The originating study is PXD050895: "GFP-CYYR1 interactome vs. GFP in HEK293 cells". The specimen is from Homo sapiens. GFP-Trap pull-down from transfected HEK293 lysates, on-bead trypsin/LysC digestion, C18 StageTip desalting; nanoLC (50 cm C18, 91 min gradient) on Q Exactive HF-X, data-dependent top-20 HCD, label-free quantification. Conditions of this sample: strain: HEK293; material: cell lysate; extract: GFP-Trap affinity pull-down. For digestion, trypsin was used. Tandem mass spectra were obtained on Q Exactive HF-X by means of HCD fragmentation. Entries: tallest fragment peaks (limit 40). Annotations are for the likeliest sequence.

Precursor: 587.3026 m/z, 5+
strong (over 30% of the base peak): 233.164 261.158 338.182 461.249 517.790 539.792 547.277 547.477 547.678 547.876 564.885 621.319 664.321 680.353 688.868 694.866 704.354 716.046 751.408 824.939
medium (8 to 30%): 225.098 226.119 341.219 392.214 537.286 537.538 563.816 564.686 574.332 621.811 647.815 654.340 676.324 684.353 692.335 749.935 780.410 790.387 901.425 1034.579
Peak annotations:
  338.182 b3
  392.214 y4
  547.277 y23^5
  547.477 y23^5+i
  547.678 y23^5+2i
  547.876 y23^5+3i
  564.686 y24^5
  564.885 y24^5+i
  647.815 b11^2
  664.321 y11^2
  692.335 y6
  704.354 b12^2
  790.387 y20^3
Peptide: LSHILEMDHFALVVHEQIQYHSTGK
Assignment confidence: fairly confident
Mods: none
Calculated mass: 2931.4701 Da
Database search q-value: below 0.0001
Source protein: Cystathionine beta-synthase (CBS, P35520)
Protein positions: 499-523
Protein's organism: Homo sapiens
Stretches of unproven order: E6-A11, H15-Q19, Y20-H21, S22-K25